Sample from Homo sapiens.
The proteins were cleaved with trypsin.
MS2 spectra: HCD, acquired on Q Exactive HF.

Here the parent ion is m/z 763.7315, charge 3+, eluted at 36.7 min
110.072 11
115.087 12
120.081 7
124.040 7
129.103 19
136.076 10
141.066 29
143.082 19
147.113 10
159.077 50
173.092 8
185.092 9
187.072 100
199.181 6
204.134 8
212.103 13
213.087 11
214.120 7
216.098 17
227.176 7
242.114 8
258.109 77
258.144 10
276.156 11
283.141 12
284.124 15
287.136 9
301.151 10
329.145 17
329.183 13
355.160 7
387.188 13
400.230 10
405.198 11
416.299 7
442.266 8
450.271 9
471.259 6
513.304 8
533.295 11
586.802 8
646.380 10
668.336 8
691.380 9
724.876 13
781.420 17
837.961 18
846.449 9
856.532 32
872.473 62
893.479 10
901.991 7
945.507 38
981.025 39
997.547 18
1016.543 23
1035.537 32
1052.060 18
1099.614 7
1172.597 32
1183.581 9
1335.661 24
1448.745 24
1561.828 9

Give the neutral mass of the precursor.
2288.173 Da, which is the difference m/z − 1.00728 multiplied by 3.

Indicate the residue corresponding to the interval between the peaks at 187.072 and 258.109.
Observed 71.037, residue mass 71.037, matched to alanine (A).

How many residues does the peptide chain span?
Number of residues: 20.

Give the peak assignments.
187.072 -> b2; 258.109 -> b3; 872.473 -> y7; 159.077 -> a2; 981.025 -> y16^2; 945.507 -> y15^2; 1035.537 -> y8; 1172.597 -> y9; 1335.661 -> y10; 1448.745 -> y11; 1016.543 -> y17^2; 129.103 -> y1-H2O; 143.082 -> internal AA; 1052.060 -> y18^2; 837.961 -> y13^2; 329.145 -> b4; 216.098 -> internal SQ; 781.420 -> y12^2; 724.876 -> y11^2; 329.183 -> internal SQL; 387.188 -> y3-H2O; 115.087 -> internal AA-CO; 110.072 -> immonium H; 405.198 -> y3; 533.295 -> y4; 276.156 -> y2; 893.479 -> y14-NH3^2; 147.113 -> y1; 646.380 -> y5; 301.151 -> a4; 258.144 -> y2-H2O; 136.076 -> immonium Y; 1561.828 -> y12; 287.136 -> internal ASQ; 586.802 -> y9^2; 442.266 -> internal SQLI; 668.336 -> y10^2; 901.991 -> y14^2; 214.120 -> internal AAA; 227.176 -> internal LI; 199.181 -> internal LI-CO

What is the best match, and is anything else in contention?
1) GEAAASQLILYHYPELKEEK [firm]

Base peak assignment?
m/z 187.072 is due to b2, that is, the first 2 residues (GE), charge 1+.

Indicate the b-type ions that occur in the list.
b2, b3 and b4.